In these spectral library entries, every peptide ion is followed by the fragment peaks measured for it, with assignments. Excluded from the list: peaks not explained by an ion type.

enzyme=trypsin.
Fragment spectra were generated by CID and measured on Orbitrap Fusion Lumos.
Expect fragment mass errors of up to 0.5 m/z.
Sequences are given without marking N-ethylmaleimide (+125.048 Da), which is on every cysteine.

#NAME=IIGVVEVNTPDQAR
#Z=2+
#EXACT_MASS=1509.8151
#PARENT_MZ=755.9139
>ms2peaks
> 801.16 ... 9999 y7
> 586.19 ... 8956 y5
> 1128.49 ... 8554 y10
> 1029.30 ... 6276 y9
> 746.70 ... 6031 precursor-H2O^2
> 710.16 ... 4399 b7
> 611.06 ... 4385 b6
> 687.01 ... 4143 y6
> 925.34 ... 4082 b9
> 900.35 ... 3234 y8
> 824.23 ... 2219 b8
> 1284.54 ... 2109 y12
> 355.17 ... 2009 a4
> 482.35 ... 1637 b5
> 383.14 ... 1484 b4
> 284.06 ... 1450 b3
> 454.10 ... 1413 a5
> 614.04 ... 969 y11^2
> 583.36 ... 830 a6
> 374.10 ... 748 y3
> 1336.57 ... 737 b13
Match confidence: high

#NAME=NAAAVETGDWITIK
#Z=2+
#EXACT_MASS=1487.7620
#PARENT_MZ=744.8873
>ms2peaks
> 735.73 ... 9999 precursor-H2O^2
> 1062.47 ... 6088 y9
> 832.31 ... 3220 y7
> 933.31 ... 3108 y8
> 1128.32 ... 2766 b11
> 1161.62 ... 2707 y10
> 657.05 ... 2387 b7
> 427.08 ... 2052 b5
> 361.25 ... 1930 y3
> 1232.45 ... 1910 y11
> 556.04 ... 1857 b6
> 1342.48 ... 1798 b13
> 474.17 ... 1216 y4
> 1303.52 ... 1185 y12
> 640.23 ... 1048 b7-NH3
> 328.10 ... 1018 b4
> 257.03 ... 1011 b3
> 652.20 ... 982 y12^2
> 1015.22 ... 961 b10
> 660.32 ... 858 y5
> 775.26 ... 858 y6
> 1229.43 ... 828 b12
> 714.00 ... 816 b8
> 639.24 ... 790 b7-H2O
> 629.08 ... 683 a7
> 1129.35 ... 662 b11 iso1
Match confidence: high

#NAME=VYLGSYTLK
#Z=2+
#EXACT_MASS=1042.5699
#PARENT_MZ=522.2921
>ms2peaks
> 781.21 ... 9999 y7
> 668.11 ... 3259 y6
> 263.14 ... 3091 b2
> 235.13 ... 2649 a2
> 513.11 ... 1767 precursor-H2O^2
> 376.06 ... 1373 b3
> 262.53 ... 467 y4^2
> 897.28 ... 360 b8
> 944.32 ... 326 y8
> 472.52 ... 202 y8^2
> 669.18 ... 138 y6 iso1
Match confidence: high